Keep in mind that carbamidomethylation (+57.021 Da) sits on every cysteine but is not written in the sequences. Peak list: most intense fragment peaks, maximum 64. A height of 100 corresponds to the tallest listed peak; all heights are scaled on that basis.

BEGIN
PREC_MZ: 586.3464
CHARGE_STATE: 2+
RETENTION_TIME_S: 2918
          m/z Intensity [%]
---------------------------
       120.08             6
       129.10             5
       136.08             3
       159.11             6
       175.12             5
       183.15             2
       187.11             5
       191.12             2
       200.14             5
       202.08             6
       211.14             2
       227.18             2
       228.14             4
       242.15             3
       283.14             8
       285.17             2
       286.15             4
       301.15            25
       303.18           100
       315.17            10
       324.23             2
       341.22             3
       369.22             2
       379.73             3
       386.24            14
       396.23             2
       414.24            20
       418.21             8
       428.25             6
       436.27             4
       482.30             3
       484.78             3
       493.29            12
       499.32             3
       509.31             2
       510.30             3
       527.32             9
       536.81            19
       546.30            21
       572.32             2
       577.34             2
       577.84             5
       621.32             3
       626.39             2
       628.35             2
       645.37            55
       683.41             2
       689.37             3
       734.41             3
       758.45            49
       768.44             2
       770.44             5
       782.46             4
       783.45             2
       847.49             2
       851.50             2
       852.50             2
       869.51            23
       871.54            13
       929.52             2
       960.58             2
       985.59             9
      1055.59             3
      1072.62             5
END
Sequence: VSNLIVKDQR
Certainty: 99%
Modifications: none
Formula: C50H90N16O16
Mass error: +5.3 ppm
Share of listed intensity explained: 88%
Backbone bonds with an ion: 9 of 9
From protein: Myosin light chain kinase 2, skeletal/cardiac muscle (MYLK2, Q9H1R3)
Protein positions: 517-526
Protein's organism: Homo sapiens
Observed mass: 1170.678 Da
Residues whose order the peaks leave open: none
Fragment ions: y1 175.12, y2 303.18, y3 418.21, y4 546.30, y5 645.37, y6 758.45, y6 2+ 379.73, y7 871.54, y7 2+ 436.27, y8 985.59, y8 2+ 493.29, y9 1072.62, y9 2+ 536.81, b2 187.11, b3 301.15, b4 414.24, b5 527.32, b6 626.39, b8 869.51, y2-H2O 285.17, y2-NH3 286.15, y5-NH3 628.35, y8-NH3 2+ 484.78, y9-NH3 1055.59, b3-H2O 283.14, b4-H2O 396.23, b5-H2O 509.31, b5-NH3 510.30, b8-H2O 851.50, a2 159.11, a4 386.24, a5 499.32, parent-H2O 2+ 577.34, parent-NH3 2+ 577.84, internal NL-CO 200.14, internal SN 202.08, internal LI 227.18, internal NL 228.14, internal SNL 315.17, internal NLI 341.22, internal SNLI 428.25

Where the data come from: The biological material was derived from Homo sapiens. Fragmentation = HCD.